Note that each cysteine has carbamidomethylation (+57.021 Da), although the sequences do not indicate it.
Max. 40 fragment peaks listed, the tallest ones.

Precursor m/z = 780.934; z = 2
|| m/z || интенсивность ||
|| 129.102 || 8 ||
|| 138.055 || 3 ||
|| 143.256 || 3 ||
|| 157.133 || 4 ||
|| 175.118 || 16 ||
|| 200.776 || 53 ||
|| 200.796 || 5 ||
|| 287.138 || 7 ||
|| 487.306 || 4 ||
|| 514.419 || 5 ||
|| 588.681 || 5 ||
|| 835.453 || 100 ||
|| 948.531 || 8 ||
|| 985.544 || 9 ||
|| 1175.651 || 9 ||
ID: TANVNLIPHNAQIR (90%)
Mods: none | Elemental formula: C67H113N23O20 | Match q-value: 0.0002 | Precursor neutral mass: 1559.853 Da | Residues whose order the peaks leave open: T1-N3, N5-L6, P8-N10, A11-I13
Explained peaks:
mz,ion
175.118,y1
487.306,y4
835.453,y7
948.531,y8
1175.651,y10
287.138,b3

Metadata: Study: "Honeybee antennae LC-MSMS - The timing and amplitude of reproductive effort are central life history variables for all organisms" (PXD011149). Biological source: Apis mellifera. The proteins were cleaved with trypsin. The measurements were made on Q Exactive.